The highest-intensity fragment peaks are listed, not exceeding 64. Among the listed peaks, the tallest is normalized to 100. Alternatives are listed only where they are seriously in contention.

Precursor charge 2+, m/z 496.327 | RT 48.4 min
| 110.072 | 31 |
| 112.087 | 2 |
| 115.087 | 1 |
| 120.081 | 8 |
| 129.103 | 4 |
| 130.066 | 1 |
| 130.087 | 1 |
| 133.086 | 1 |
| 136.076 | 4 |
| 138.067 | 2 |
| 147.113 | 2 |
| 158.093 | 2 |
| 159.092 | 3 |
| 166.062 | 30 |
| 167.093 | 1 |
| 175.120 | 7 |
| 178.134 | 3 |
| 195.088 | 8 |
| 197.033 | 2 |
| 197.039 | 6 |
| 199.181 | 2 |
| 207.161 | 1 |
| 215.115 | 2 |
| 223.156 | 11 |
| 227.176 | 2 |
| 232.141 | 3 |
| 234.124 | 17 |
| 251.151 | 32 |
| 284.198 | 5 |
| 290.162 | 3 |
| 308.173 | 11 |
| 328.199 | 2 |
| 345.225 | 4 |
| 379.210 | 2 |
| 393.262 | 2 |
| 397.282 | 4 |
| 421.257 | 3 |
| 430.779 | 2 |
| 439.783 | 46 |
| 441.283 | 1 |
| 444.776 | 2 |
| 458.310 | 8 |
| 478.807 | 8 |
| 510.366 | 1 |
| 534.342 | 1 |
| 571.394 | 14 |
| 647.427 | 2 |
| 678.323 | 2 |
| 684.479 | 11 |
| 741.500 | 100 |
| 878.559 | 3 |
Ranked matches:
- IHGLILLGR, 0.99
Bond coverage: 8 of 8
Source protein: E3 ubiquitin-protein ligase HERC2 (HERC2, O95714)
Position in protein: 2904-2912
Organism: Homo sapiens
Precursor neutral mass: 990.639 Da
Assignments:
| 110.072 | 31 | H immonium
| 112.087 | 2 | R-NH3 immonium
| 115.087 | 1 | unassigned
| 120.081 | 8 | unassigned
| 129.103 | 4 | unassigned
| 130.066 | 1 | unassigned
| 130.087 | 1 | unassigned
| 133.086 | 1 | unassigned
| 136.076 | 4 | unassigned
| 138.067 | 2 | unassigned
| 147.113 | 2 | unassigned
| 158.093 | 2 | y1-NH3
| 159.092 | 3 | unassigned
| 166.062 | 30 | unassigned
| 167.093 | 1 | int(HG-CO)
| 175.120 | 7 | y1
| 178.134 | 3 | unassigned
| 195.088 | 8 | int(HG)
| 197.033 | 2 | unassigned
| 197.039 | 6 | unassigned
| 199.181 | 2 | int(LI-CO)
| 207.161 | 1 | unassigned
| 215.115 | 2 | y2-NH3
| 223.156 | 11 | a2
| 227.176 | 2 | int(LI)
| 232.141 | 3 | y2
| 234.124 | 17 | unassigned
| 251.151 | 32 | b2
| 284.198 | 5 | int(GLI)
| 290.162 | 3 | b3-H2O
| 308.173 | 11 | b3
| 328.199 | 2 | y3-NH3
| 345.225 | 4 | y3
| 379.210 | 2 | unassigned
| 393.262 | 2 | a4
| 397.282 | 4 | int(GLIL)
| 421.257 | 3 | b4
| 430.779 | 2 | unassigned
| 439.783 | 46 | y8^2
| 441.283 | 1 | y4-NH3
| 444.776 | 2 | unassigned
| 458.310 | 8 | y4
| 478.807 | 8 | unassigned
| 510.366 | 1 | unassigned
| 534.342 | 1 | b5
| 571.394 | 14 | y5
| 647.427 | 2 | b6
| 678.323 | 2 | unassigned
| 684.479 | 11 | y6
| 741.500 | 100 | y7
| 878.559 | 3 | y8

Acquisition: Organism of origin: Homo sapiens. Sample details: strain: HEK293; material: cells; fraction: 13. The protease here was trypsin. Fragmentation = HCD.